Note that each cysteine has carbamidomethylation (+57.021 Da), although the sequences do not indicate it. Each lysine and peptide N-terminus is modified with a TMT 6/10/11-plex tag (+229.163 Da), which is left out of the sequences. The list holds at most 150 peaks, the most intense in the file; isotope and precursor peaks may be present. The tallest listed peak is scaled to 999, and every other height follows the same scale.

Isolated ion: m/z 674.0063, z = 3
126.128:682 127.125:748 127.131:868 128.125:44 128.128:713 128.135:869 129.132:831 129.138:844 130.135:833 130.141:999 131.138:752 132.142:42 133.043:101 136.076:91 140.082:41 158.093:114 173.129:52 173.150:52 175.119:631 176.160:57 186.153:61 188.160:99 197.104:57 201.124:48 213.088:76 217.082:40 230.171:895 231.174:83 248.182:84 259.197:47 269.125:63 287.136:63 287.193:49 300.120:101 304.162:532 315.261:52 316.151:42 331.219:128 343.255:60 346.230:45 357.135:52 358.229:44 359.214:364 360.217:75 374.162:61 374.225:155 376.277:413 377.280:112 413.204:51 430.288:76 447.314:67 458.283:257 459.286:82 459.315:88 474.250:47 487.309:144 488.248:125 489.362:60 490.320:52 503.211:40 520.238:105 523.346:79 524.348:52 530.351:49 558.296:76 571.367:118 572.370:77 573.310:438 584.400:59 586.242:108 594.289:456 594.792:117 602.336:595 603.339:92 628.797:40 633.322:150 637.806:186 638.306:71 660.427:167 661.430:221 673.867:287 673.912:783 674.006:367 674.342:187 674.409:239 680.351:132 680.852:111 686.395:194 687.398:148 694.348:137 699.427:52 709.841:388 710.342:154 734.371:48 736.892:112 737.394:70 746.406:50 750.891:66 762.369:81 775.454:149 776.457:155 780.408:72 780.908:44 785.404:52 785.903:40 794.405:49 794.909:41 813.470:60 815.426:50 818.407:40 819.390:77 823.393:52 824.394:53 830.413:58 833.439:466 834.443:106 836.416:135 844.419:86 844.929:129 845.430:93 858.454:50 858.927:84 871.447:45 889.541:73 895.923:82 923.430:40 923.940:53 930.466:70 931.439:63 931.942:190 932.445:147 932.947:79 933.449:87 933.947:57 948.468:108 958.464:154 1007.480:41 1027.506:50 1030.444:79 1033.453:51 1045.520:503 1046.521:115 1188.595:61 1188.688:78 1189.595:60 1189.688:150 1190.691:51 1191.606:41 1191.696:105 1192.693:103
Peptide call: GSLDCGRPDSLLSEER [secure]
Mods: only the fixed ones | Formula: C79[13C]4H139N24[15N]O31S | Calculated monoisotopic mass: 2018.9894 Da | Intensity explained: 65% | Backbone bonds with an ion: 15 of 15 | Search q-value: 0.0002 | Source protein: Vacuolar protein sorting-associated protein 18 homolog (Vps18, Q8R307) | Protein's organism: Mus musculus | Observed mass: 2018.997 Da | Peptide ends: one end was not made by the enzyme | Residues whose order the peaks leave open: none
Peak identities:
m/z 175.12: y1
m/z 304.16: y2
m/z 520.24: y4
m/z 633.32: y5
m/z 746.41: y6
m/z 833.44: y7
m/z 948.47: y8
m/z 1045.52: y9
m/z 709.84: y12 2+
m/z 287.19: b1
m/z 374.23: b2
m/z 487.31: b3
m/z 602.34: b4
m/z 762.37: b5
m/z 819.39: b6
m/z 488.25: b7 2+
m/z 594.29: b9 2+
m/z 637.81: b10 2+
m/z 694.35: b11 2+
m/z 750.89: b12 2+
m/z 794.41: b13 2+
m/z 858.93: b14 2+
m/z 158.09: y1-NH3
m/z 287.14: y2-NH3
m/z 503.21: y4-NH3
m/z 815.43: y7-H2O
m/z 931.44: y8-NH3
m/z 1027.51: y9-H2O
m/z 958.46: b7-NH3
m/z 628.80: b10-H2O 2+
m/z 785.40: b13-H2O 2+
m/z 259.20: a1
m/z 346.23: a2
m/z 459.32: a3
m/z 734.37: a5
m/z 674.01: prec 3+
m/z 173.13: internal-SL-CO
m/z 201.12: internal-SL
m/z 213.09: internal-PD
m/z 217.08: internal-SE
m/z 300.12: internal-PDS
m/z 316.15: internal-SLD
m/z 374.16: internal-CGR
m/z 413.20: internal-PDSL
m/z 133.04: imm(C(cam))
m/z 230.17: cleaved tag
m/z 126.13: reporter
m/z 127.13: reporter
m/z 127.13: reporter
m/z 128.13: reporter
m/z 128.13: reporter
m/z 128.14: reporter
m/z 129.13: reporter
m/z 129.14: reporter
m/z 130.14: reporter
m/z 130.14: reporter
m/z 131.14: reporter
m/z 132.14: reporter isotope
m/z 231.17: cleaved tag isotope
m/z 594.79: b9 2+ isotope
m/z 603.34: b4 isotope
m/z 638.31: b10 2+ isotope
m/z 674.34: prec 3+ isotope
m/z 710.34: y12 2+ isotope
m/z 785.90: b13-H2O 2+ isotope
m/z 794.91: b13 2+ isotope
m/z 834.44: y7 isotope
m/z 1046.52: y9 isotope

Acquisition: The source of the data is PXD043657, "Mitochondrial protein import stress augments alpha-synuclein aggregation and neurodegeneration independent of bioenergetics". Source species: Mus musculus. The peptides result from digestion with trypsin. Recorded on Orbitrap Fusion Lumos.